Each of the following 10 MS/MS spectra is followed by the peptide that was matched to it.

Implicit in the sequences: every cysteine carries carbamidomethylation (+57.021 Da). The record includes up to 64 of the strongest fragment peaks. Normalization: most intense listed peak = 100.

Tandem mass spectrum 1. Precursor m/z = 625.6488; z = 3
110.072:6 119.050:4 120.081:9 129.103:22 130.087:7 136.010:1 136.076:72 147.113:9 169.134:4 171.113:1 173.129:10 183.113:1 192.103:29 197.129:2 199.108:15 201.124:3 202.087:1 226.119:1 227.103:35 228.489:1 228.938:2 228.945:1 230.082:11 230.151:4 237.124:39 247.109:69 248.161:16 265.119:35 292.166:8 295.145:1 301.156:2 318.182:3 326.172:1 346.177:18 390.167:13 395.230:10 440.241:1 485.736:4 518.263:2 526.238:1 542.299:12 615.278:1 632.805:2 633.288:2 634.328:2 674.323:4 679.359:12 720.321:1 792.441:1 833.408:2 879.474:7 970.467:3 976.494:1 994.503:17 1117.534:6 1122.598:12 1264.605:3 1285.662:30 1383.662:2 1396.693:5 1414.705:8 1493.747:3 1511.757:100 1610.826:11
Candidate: YTVPEYKDSLHFFTK
Posterior probability: 99%
Calculated monoisotopic mass: 1873.9251 Da
Intensity explained: 88%
Protein: Guanine nucleotide-binding protein-like 3 (Gnl3, Q8CI11)
Protein positions: 348-362
Species: Mus musculus
Ion assignments: 1511.757 is y12, 136.076 is immonium Y, 247.109 is b2-H2O, 237.124 is a2, 227.103 is int. PE, 265.119 is b2, 1285.662 is y10, 129.103 is y1-H2O, 346.177 is b3-H2O, 994.503 is y8, 248.161 is y2, 199.108 is int. PE-CO, 390.167 is int. PEY, 542.299 is y4, 679.359 is y5, 1122.598 is y9, 1610.826 is y13, 173.129 is int. TV-CO, 395.230 is y3, 120.081 is immonium F, 147.113 is y1, 1414.705 is y11, 292.166 is int. YK, 130.087 is y1-NH3, 879.474 is y7, 110.072 is immonium H, 1396.693 is y11-H2O, 169.134 is int. VP-CO, 230.151 is y2-H2O, 1493.747 is y12-H2O, 201.124 is int. TV, 634.328 is y10-H2O^2, 633.288 is int. PEYKD, 518.263 is int. PEYK, 197.129 is int. VP, 295.145 is int. FF, 326.172 is int. VPE, 792.441 is y6, 976.494 is y8-H2O, 183.113 is int. TV-H2O, 440.241 is y7^2, 720.321 is int. PEYKDS

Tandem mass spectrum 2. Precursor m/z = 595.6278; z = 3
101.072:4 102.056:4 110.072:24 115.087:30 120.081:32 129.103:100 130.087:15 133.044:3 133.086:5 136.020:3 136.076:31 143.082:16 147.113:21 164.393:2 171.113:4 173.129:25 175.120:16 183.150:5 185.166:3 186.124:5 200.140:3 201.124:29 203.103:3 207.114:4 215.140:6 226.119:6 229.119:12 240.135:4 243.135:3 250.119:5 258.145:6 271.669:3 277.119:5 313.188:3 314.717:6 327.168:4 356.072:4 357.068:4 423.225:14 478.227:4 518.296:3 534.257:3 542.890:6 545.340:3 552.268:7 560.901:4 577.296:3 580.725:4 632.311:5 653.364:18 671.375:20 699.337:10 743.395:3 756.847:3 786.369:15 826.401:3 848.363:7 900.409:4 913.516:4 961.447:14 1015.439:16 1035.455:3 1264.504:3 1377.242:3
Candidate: AAGKELTVDNSFEFEK
Posterior probability: 99%
Calculated monoisotopic mass: 1783.8628 Da
Intensity explained: 52%
Ion assignments: 129.103 is y1-H2O, 120.081 is immonium F, 115.087 is a2, 147.113 is y1, 671.375 is b7, 653.364 is b7-H2O, 1015.439 is y8, 143.082 is b2, 786.369 is y6, 130.087 is y1-NH3, 423.225 is y3, 699.337 is y5, 552.268 is y4, 258.145 is y2-H2O, 900.409 is y7, 102.056 is immonium E, 534.257 is y4-H2O

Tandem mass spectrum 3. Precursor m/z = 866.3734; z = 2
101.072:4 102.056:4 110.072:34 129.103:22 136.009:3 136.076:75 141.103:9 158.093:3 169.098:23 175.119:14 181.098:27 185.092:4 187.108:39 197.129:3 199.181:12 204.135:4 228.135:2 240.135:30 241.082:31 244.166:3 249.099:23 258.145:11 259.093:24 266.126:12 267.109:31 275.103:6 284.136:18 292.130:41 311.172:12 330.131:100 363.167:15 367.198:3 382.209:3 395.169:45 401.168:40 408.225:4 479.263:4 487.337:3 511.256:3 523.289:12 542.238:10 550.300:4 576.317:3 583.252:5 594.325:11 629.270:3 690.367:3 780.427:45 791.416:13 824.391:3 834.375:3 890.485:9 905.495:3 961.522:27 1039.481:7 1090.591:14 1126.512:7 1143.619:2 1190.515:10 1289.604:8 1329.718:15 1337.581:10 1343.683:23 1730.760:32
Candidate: (ac)-SHQFSSQSAFSSM(ox)SR
Posterior probability: 90%
Calculated monoisotopic mass: 1730.7318 Da
Intensity explained: 21%
Ion assignments: 395.169 is b3, 110.072 is immonium H, 267.109 is b2, 249.099 is b2-H2O, 175.119 is y1, 1190.515 is y11, 542.238 is b4, 1337.581 is y12, 1126.512 is y11-CH4SO, 1039.481 is y10-CH4SO, 583.252 is y5, 102.056 is a1, 101.072 is immonium Q, 629.270 is b5, 158.093 is y1-NH3, 834.375 is prec-CH4SO^2, 824.391 is y8-CH4SO

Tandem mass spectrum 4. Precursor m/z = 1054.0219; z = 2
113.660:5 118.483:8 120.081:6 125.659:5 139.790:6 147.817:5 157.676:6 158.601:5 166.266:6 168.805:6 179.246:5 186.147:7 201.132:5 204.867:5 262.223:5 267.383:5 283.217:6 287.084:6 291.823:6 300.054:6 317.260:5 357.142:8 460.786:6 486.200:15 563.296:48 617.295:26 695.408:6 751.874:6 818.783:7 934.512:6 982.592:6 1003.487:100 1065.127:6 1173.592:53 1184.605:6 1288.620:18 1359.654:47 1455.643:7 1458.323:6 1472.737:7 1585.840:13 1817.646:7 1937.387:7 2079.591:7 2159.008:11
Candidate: TEGSFLLADGLPVEDSGPFR
Posterior probability: 90%
Calculated monoisotopic mass: 2106.0269 Da
Intensity explained: 59%
Protein: Ubiquitin carboxyl-terminal hydrolase 42 (Usp42, B2RQC2)
Protein positions: 1281-1300
Species: Mus musculus
Ion assignments: 1003.487 is y9, 1173.592 is y11, 563.296 is y5, 1359.654 is y13, 617.295 is b6-H2O, 1288.620 is y12, 1585.840 is y15, 357.142 is b4-H2O, 1472.737 is y14, 120.081 is immonium F

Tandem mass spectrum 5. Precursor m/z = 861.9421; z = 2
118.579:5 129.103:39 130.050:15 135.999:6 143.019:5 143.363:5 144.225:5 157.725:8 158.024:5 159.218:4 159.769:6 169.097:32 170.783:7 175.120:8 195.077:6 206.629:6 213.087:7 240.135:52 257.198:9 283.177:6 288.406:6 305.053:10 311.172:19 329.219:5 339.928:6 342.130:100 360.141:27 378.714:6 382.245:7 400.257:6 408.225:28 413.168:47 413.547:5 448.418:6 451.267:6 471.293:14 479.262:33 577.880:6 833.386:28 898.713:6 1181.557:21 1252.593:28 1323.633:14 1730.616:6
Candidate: KSLAAAGYDVEKNNSR
Posterior probability: 90%
Calculated monoisotopic mass: 1721.8697 Da
Intensity explained: 15%
Protein: Histone H1.1 (H1-1, P43275)
Protein positions: 66-81
Species: Mus musculus
Ion assignments: 1252.593 is y11, 1181.557 is y10, 1323.633 is y12, 471.293 is b5, 175.120 is y1, 382.245 is b4-H2O, 400.257 is b4, 329.219 is b3

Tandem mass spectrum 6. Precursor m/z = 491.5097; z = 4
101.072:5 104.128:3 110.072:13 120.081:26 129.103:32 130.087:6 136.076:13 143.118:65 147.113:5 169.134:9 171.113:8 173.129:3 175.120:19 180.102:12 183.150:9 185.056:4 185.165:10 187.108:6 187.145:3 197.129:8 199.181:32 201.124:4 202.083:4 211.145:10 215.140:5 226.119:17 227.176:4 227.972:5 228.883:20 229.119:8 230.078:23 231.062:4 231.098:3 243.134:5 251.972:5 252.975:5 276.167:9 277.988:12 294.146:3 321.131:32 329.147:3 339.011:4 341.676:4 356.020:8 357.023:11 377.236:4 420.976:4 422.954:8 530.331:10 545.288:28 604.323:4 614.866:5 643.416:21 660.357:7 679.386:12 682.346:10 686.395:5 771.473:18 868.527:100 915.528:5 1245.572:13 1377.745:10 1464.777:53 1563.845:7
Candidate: AVNDVSGLKQCLAEFRR
Posterior probability: 90%
Calculated monoisotopic mass: 1962.0105 Da
Intensity explained: 25%
Protein: Probable rRNA-processing protein EBP2 (Ebna1bp2, Q9D903)
Protein positions: 46-62
Species: Mus musculus
Ion assignments: 143.118 is a2, 1464.777 is y12, 120.081 is immonium F, 175.120 is y1, 1377.745 is y11, 171.113 is b2, 1563.845 is y13, 660.357 is y5-H2O, 101.072 is immonium Q, 604.323 is y9^2, 329.147 is int. VND

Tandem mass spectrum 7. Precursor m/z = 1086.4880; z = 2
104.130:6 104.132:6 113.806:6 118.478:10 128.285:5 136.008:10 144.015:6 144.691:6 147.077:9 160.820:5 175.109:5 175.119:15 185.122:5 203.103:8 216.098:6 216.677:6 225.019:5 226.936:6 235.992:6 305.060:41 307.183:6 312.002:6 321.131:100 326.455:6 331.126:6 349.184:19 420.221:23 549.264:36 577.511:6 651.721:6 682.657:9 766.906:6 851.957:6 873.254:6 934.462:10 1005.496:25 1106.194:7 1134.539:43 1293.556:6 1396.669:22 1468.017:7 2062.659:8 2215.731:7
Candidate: TTNTDNEYVEASNAIEASSR
Posterior probability: 90%
Calculated monoisotopic mass: 2170.9614 Da
Intensity explained: 39%
Protein: Melanoma-associated antigen D1 (Tro, Q6DIC6)
Protein positions: 241-260
Species: Mus musculus
Ion assignments: 1134.539 is y11, 549.264 is y5, 1005.496 is y10, 420.221 is y4, 1396.669 is y13, 349.184 is y3, 175.119 is y1, 934.462 is y9, 203.103 is b2, 331.126 is int. NTD, 175.109 is a2

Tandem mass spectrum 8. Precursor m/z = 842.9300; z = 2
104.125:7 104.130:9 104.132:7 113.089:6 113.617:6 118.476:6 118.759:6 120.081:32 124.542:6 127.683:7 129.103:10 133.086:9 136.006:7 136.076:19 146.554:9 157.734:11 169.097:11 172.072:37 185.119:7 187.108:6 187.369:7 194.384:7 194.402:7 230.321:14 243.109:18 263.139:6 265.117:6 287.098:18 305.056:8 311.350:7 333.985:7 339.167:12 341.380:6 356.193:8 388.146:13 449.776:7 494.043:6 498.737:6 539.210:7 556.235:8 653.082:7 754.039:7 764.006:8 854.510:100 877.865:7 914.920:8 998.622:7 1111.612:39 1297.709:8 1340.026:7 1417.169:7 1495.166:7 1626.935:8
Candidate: NGDTSVQEPLLNLER
Posterior probability: 90%
Calculated monoisotopic mass: 1683.8428 Da
Intensity explained: 36%
Protein: Small ribosomal subunit protein mS34 (Mrps34, Q9JIK9)
Protein positions: 181-195
Species: Mus musculus
Ion assignments: 854.510 is y7, 1111.612 is y9, 172.072 is b2, 287.098 is b3, 388.146 is b4, 1297.709 is y11, 556.235 is b6-H2O

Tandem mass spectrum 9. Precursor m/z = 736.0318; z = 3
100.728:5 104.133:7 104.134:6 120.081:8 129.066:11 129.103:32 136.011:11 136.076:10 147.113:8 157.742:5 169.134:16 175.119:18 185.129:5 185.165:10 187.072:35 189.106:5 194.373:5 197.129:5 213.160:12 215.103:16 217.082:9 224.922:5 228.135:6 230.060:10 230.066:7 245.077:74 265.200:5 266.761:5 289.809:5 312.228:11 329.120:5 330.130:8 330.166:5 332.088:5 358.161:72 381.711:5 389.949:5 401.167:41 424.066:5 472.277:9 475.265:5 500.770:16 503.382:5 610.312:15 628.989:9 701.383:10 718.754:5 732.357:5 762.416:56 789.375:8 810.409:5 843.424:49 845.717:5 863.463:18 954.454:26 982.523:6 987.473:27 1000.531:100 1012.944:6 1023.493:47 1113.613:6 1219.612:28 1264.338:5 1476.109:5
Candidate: KSSVDSQGPTPVCTPTFLER
Posterior probability: 90%
Calculated monoisotopic mass: 2205.0736 Da
Intensity explained: 24%
Protein: MKI67 FHA domain-interacting nucleolar phosphoprotein (Nifk, Q91VE6)
Protein positions: 248-267
Species: Mus musculus
Ion assignments: 762.416 is y6, 1023.493 is y8, 1219.612 is y10, 987.473 is b10, 175.119 is y1, 863.463 is y7, 610.312 is y10^2, 120.081 is immonium F, 789.375 is b8, 381.711 is y6^2, 732.357 is b7

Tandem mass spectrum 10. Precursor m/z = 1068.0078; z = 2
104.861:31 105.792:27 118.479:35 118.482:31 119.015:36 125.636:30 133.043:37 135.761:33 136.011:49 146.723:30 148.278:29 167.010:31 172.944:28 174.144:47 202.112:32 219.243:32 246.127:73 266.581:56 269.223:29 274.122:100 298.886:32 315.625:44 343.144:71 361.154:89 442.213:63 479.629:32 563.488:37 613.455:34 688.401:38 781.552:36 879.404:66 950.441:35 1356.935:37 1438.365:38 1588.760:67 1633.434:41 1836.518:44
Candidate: CLSVSPGGQWLASGSDDGTLK
Posterior probability: 90%
Calculated monoisotopic mass: 2134.0001 Da
Intensity explained: 38%
Protein: Ribosome biogenesis protein BOP1 (Bop1, P97452)
Protein positions: 404-424
Species: Mus musculus
Ion assignments: 274.122 is b2, 361.154 is b3, 246.127 is a2, 343.144 is b3-H2O, 1588.760 is y16, 879.404 is y9, 442.213 is b4-H2O, 133.043 is a1, 950.441 is y10

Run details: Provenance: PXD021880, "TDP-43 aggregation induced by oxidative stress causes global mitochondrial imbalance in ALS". Sample species: Mus musculus. Digest: trypsin. Acquisition was done on Q Exactive HF. Where isotope peaks gave a fragment's charge, it was converted to its singly charged m/z.